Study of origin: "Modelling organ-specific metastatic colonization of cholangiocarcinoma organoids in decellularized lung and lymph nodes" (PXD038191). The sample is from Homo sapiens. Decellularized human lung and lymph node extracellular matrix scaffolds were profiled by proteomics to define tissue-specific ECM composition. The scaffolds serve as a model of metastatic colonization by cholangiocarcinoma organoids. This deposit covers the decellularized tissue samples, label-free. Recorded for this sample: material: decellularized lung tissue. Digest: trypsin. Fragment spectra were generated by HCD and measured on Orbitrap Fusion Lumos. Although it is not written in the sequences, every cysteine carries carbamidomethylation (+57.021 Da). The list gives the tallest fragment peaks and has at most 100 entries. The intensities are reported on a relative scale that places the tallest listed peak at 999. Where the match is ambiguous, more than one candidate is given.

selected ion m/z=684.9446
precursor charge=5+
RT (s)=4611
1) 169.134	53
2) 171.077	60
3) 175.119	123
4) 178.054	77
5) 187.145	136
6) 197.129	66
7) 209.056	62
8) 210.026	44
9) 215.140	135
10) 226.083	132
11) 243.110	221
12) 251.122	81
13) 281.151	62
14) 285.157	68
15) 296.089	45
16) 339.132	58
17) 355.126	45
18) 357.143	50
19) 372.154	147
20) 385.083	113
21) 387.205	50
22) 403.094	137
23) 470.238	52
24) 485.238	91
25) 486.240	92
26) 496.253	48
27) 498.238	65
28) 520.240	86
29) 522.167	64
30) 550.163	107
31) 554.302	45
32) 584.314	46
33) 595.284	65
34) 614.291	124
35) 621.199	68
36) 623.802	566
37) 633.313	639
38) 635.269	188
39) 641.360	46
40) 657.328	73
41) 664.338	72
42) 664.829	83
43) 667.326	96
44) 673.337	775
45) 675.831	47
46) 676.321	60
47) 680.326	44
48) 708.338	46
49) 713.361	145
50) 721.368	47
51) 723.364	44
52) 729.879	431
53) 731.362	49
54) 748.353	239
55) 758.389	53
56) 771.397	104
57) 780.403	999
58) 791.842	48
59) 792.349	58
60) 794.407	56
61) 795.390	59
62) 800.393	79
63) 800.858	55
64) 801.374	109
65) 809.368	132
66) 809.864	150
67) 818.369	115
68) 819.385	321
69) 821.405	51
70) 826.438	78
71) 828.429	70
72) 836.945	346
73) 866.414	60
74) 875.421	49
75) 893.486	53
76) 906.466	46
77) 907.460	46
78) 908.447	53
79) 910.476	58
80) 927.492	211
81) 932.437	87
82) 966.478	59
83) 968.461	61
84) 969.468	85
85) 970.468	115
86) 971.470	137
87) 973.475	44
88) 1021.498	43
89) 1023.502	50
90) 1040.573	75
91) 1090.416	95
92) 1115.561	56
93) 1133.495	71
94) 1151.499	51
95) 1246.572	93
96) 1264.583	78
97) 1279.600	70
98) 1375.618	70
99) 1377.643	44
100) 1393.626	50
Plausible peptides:
- NQELEDNVHISPN[Deamidated]GSIITIVGTRPSN[Deamidated]HGTYR (medium)
- NQELEDN[Deamidated]VHISPNGSIITIVGTRPSN[Deamidated]HGTYR (very low)
Precursor neutral mass: 3419.687 Da
Labelled peaks (best match): y1 175.12, internal IT-CO 187.15, internal IT-H2O 197.13, internal IT 215.14, b2-NH3 226.08, b2 243.11, b3-NH3 355.13, internal SPN[Deamidated]G 357.14, b3 372.15, b4 485.24, y4 496.25, y11^2 623.80, y5 633.31, y12-H2O^2 664.34, y12-NH3^2 664.83, y12^2 673.34, y13-NH3^2 721.37, y13^2 729.88, y14-H2O^2 771.40, y14^2 780.40, b15-H2O^2 809.37, b15-H2O^2 M+1 809.86, b15^2 818.37, y15-NH3^2 828.43, y15^2 836.95, y16^2 893.49, b11 1279.60